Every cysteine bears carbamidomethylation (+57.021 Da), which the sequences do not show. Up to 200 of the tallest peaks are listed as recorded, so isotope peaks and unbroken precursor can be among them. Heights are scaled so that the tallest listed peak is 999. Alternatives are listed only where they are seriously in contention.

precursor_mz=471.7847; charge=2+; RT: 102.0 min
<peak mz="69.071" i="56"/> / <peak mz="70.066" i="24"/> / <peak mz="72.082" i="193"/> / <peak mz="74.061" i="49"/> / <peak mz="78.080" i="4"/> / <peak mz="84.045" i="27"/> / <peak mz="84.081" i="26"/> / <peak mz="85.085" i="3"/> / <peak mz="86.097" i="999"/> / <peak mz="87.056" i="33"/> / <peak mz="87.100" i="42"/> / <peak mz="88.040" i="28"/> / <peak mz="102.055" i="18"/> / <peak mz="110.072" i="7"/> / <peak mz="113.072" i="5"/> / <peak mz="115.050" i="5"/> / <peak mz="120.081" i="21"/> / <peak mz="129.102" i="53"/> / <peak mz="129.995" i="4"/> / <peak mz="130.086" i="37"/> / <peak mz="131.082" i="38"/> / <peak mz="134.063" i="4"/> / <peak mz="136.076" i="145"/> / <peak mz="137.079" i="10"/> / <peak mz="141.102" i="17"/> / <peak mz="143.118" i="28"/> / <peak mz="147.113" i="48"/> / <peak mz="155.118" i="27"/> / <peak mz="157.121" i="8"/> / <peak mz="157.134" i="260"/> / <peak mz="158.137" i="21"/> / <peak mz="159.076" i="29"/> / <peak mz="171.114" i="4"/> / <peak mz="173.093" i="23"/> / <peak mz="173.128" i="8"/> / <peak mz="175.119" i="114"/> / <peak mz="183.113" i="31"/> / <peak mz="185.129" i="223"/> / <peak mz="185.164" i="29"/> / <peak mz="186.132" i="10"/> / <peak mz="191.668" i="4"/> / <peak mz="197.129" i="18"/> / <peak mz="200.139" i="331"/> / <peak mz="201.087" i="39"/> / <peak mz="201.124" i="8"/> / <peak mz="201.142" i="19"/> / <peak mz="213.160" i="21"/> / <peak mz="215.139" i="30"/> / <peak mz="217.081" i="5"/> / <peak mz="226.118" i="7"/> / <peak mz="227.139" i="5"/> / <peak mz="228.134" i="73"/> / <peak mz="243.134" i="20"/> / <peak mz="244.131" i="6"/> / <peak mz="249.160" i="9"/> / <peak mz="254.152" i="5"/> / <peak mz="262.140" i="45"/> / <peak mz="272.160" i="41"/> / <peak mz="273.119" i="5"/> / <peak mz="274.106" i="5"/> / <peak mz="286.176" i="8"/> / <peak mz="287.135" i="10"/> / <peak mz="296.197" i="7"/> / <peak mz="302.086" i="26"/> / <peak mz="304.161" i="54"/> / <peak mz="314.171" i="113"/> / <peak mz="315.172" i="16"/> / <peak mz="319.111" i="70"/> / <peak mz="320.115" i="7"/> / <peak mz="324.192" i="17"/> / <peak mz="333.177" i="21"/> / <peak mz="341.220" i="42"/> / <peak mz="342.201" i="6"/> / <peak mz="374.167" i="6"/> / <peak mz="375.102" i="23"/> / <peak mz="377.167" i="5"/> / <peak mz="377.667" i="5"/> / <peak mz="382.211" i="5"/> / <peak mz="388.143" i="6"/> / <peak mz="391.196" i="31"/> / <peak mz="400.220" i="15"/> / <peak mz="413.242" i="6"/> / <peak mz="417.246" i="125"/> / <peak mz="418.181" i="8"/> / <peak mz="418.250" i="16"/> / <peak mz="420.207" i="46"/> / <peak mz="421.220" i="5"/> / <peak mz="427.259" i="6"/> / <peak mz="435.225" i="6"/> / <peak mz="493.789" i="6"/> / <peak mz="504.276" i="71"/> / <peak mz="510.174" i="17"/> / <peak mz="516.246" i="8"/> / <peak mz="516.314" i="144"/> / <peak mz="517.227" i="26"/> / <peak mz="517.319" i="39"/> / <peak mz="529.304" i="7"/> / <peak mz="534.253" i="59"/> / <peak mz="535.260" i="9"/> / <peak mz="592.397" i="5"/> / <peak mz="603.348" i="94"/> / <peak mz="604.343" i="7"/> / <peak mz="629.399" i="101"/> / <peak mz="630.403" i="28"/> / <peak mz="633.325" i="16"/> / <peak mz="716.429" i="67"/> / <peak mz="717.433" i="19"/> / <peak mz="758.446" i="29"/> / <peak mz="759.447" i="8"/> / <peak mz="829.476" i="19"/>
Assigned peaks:
imm(V)	72.082
imm(E-H2O)	84.045
imm(L/I)	86.097
imm(L/I) isotope	87.100
imm(E)	102.055
a2	157.134
a2 isotope	158.137
internal AE-CO	173.093
y1	175.119
b2	185.129
internal LV-CO	185.164
b2 isotope	186.132
internal AE	201.087
internal LV	213.160
internal EL-CO	215.139
internal EL	243.134
a3	286.176
y2-NH3	287.135
y2	304.161
b3	314.171
b3 isotope	315.172
internal ELV-H2O	324.192
internal ELV	342.201
y3-NH3	400.220
internal AELV	413.242
y3	417.246
y3 isotope	418.250
b4	427.259
y4	516.314
y4 isotope	517.319
y5	629.399
y5 isotope	630.403
y6	758.446
y6 isotope	759.447
y7	829.476
Candidate: IAELVLER
How sure: 99%
PTMs: none; Chemical formula: C42H75N11O13; Monoisotopic mass: 941.5546 Da; Precursor mass error: +0.3 ppm; Backbone bonds with an ion: 7 of 7; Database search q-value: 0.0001; Protein match: Transcription termination factor Rho (rho, P56466); Residues: 261-268; Neutral mass: 941.555 Da
Probably mixed in: NILVLSER [z=2] - b2 228.134, b3 341.220, y3 391.196, y4 504.276, y5 603.348, y6 716.429

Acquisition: Experimental condition: organism: Helicobacter pylori. The digestion used trypsin.